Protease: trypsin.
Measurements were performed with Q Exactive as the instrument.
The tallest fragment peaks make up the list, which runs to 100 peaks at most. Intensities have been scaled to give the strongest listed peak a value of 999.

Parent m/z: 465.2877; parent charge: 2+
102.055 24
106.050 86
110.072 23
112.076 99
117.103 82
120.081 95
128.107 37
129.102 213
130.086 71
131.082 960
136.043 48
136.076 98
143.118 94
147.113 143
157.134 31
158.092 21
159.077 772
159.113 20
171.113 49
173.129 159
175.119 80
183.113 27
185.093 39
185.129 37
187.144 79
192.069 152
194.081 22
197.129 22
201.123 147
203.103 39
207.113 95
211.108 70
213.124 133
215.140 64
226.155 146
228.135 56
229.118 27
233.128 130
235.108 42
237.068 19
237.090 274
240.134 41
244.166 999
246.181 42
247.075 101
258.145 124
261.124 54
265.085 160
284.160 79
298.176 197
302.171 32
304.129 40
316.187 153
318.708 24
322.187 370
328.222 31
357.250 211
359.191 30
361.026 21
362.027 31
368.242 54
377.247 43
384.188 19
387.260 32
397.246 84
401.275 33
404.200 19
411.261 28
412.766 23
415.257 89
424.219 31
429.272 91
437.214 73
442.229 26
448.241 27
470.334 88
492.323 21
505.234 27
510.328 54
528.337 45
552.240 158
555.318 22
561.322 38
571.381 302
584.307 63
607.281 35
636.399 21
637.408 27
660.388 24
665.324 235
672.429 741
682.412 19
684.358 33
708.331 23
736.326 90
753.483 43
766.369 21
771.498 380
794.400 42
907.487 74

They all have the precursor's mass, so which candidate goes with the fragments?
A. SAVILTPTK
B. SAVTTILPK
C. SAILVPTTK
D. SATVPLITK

The answer is B, SAVTTILPK.

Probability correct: 0.99
Identified fragments:
* 129.102 = y1-H2O+
* 130.086 = y1-NH3+
* 131.082 = a2+
* 143.118 = internal AV-CO
* 147.113 = y1+
* 159.077 = b2+
* 171.113 = internal AV
* 173.129 = internal VT-CO
* 183.113 = internal VT-H2O
* 185.093 = internal TT-H2O
* 187.144 = internal TI-CO
* 197.129 = internal TI-H2O
* 201.123 = internal VT
* 203.103 = internal TT
* 215.140 = internal TI
* 226.155 = y2-H2O+
* 240.134 = b3-H2O+
* 244.166 = y2+
* 258.145 = b3+
* 284.160 = internal VTT-H2O
* 298.176 = internal TTI-H2O
* 302.171 = internal VTT
* 316.187 = internal TTI
* 328.222 = internal TIL
* 357.250 = y3+
* 359.191 = b4+
* 377.247 = y7-H2O++
* 412.766 = y8-H2O++
* 415.257 = internal VTTI
* 429.272 = internal TTIL
* 442.229 = b5-H2O+
* 470.334 = y4+
* 555.318 = b6-H2O+
* 571.381 = y5+
* 672.429 = y6+
* 753.483 = y7-H2O+
* 771.498 = y7+